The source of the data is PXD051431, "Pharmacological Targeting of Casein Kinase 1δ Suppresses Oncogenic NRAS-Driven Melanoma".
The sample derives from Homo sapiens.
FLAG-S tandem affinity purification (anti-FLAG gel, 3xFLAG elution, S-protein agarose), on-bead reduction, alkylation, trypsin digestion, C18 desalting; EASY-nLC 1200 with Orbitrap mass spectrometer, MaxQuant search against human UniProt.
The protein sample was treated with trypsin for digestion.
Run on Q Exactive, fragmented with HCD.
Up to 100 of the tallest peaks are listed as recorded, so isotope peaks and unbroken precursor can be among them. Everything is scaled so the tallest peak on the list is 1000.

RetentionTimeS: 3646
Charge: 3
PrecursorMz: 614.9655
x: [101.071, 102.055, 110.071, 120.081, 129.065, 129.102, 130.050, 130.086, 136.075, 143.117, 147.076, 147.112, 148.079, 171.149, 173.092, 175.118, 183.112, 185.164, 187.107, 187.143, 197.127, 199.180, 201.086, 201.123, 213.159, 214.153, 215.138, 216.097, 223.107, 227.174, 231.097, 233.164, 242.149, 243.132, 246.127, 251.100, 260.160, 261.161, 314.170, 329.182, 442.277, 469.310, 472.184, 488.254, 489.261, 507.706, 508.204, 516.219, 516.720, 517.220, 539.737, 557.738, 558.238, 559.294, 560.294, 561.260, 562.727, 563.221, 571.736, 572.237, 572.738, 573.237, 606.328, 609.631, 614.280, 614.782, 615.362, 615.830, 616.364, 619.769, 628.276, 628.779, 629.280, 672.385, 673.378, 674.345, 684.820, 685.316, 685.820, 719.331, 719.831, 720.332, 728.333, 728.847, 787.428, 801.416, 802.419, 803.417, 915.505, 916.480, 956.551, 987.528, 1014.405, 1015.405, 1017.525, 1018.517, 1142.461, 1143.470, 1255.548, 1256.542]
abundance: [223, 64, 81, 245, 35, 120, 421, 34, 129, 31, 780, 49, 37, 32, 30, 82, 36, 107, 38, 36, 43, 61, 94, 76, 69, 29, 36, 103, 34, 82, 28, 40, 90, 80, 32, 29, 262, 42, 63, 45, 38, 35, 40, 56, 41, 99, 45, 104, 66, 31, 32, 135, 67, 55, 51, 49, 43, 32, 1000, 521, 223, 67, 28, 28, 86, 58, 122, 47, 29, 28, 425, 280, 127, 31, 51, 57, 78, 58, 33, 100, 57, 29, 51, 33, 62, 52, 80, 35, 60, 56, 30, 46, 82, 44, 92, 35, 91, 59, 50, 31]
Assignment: M[Oxidation]TSHHFEGAQILSQLQ (very high, 99%)
Calculated mass: 1841.8730 Da
Source protein: Unconventional myosin-VI (MYO6, Q9UM54)
Protein positions: 675-690
Order taken from the database: M1-G8
Marked peaks: 101.071: Q immonium; 102.055: E immonium; 110.071: H immonium; 120.081: F immonium; 129.065: y_1-H2O; 130.050: y_1-NH3; 147.076: y_1; 148.079: y_1 iso1; 183.112: internal-LS-H2O; 199.180: internal-IL-CO; 201.123: internal-LS; 216.097: internal-SQ; 227.174: internal-IL; 242.149: y_2-H2O; 243.132: y_2-NH3; 260.160: y_2; 261.161: y_2 iso1; 329.182: internal-LSQ; 472.184: b_8++; 507.706: b_9++; 508.204: b_9++ iso1; 562.727: b_10-H2O++; 563.221: b_10-NH3++; 571.736: b_10++; 572.237: b_10++ iso1; 572.738: b_10++ iso2; 573.237: b_10++ iso3; 619.769: b_11-NH3++; 628.276: b_11++; 628.779: b_11++ iso1; 629.280: b_11++ iso2; 684.820: b_12++; 685.316: b_12++ iso1; 685.820: b_12++ iso2; 719.331: b_13-H2O++; 719.831: b_13-H2O++ iso1; 720.332: b_13-H2O++ iso2; 728.333: b_13++; 1014.405: b_9; 1015.405: b_9 iso1; 1142.461: b_10; 1143.470: b_10 iso1; 1255.548: b_11; 1256.542: b_11 iso1